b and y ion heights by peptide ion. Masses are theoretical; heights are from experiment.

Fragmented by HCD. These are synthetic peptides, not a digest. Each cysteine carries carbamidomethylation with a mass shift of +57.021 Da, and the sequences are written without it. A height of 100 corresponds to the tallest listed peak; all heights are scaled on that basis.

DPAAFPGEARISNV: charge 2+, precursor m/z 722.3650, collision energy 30
942.500  100 "y9+";
355.161  55 "b4+";
284.124  41 "b3+";
1089.569  27 "y10+";
502.230  23 "b5+";
213.087  10 "b2+";
471.754  10 "y9++";
1160.606  9 "y11+";
659.383  7 "y6+";
845.448  6 "y8+";
545.288  5 "y10++";
1231.643  3 "y12+";
664.852  1 "y13++";
788.426  1 "y7+"

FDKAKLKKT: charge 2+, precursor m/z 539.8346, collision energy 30
480.305  100 "b8++";
408.787  37 "y7++";
248.160  25 "y2+";
466.300  20 "y8++";
688.472  17 "y6+";
703.414  15 "b6+";
831.509  14 "b7+";
462.235  11 "b4+";
376.255  9 "y3+";
416.258  8 "b7++";
590.330  8 "b5+";
617.434  8 "y5+";
263.103  6 "b2+";
816.567  6 "y7+";
120.066  5 "y1+"

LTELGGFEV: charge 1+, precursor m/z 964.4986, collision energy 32
344.182  100 "b3+";
215.139  51 "b2+";
621.324  22 "y6+";
247.129  21 "y2+";
571.309  21 "b6+";
718.377  19 "b7+";
457.266  13 "b4+";
514.287  12 "b5+";
847.420  12 "b8+";
394.197  9 "y3+";
508.240  9 "y5+";
750.367  6 "y7+"

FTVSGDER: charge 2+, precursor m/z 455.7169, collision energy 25
662.310  100 "y6+";
563.242  76 "y5+";
249.123  40 "b2+";
304.162  26 "y2+";
763.358  23 "y7+";
476.210  18 "y4+";
331.659  7 "y6++";
175.119  3 "y1+";
382.183  2 "y7++";
435.224  2 "b4+";
419.188  1 "y3+"

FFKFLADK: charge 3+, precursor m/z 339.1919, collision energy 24
434.750  100 "y7++";
593.329  96 "y5+";
333.177  74 "y3+";
262.140  32 "y2+";
147.113  30 "y1+";
361.216  27 "y6++";
446.261  26 "y4+";
570.307  25 "b4+";
423.239  16 "b3+";
721.424  13 "y6+";
223.634  4 "y4++";
295.144  4 "b2+";
683.392  4 "b5+";
167.092  2 "y3++";
285.657  1 "b4++";
342.199  1 "b5++"